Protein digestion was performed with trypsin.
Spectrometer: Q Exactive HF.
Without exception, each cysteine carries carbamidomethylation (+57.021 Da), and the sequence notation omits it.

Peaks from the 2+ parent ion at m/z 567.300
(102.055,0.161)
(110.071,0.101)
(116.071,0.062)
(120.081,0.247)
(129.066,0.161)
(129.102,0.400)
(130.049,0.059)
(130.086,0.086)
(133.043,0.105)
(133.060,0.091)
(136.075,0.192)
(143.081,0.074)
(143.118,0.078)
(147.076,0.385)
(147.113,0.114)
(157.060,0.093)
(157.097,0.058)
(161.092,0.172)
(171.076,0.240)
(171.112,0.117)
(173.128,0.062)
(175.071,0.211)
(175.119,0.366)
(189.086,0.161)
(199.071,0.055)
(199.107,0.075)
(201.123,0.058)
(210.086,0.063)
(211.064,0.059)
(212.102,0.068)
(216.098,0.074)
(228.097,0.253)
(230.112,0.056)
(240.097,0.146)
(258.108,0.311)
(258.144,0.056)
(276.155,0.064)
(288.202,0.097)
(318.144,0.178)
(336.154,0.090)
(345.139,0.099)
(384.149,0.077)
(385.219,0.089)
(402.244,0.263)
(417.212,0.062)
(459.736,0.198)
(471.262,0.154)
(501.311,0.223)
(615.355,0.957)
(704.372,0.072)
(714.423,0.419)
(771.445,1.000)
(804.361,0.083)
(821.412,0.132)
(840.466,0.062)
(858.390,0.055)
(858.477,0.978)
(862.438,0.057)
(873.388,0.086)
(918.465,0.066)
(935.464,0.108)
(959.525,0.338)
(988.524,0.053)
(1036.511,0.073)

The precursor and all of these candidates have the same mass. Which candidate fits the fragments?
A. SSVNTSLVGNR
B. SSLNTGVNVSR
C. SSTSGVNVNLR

Answer: C
For the b and y ions, the match counts are 3 for A, 3 for B and 10 for C.

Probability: 99%
Assignments: {"175.119": "y1", "288.202": "y2", "402.244": "y3", "501.311": "y4", "615.355": "y5", "714.423": "y6", "771.445": "y7", "858.477": "y8", "959.525": "y9", "175.071": "b2", "385.219": "y3-NH3", "840.466": "y8-H2O", "471.262": "y9-H2O²⁺", "157.060": "b2-H2O", "258.108": "b3-H2O", "345.139": "b4-H2O", "147.076": "a2", "129.102": "int(GV-CO)", "157.097": "int(GV)", "161.092": "int(ST-CO)", "171.076": "int(ST-H2O)", "189.086": "int(ST)"}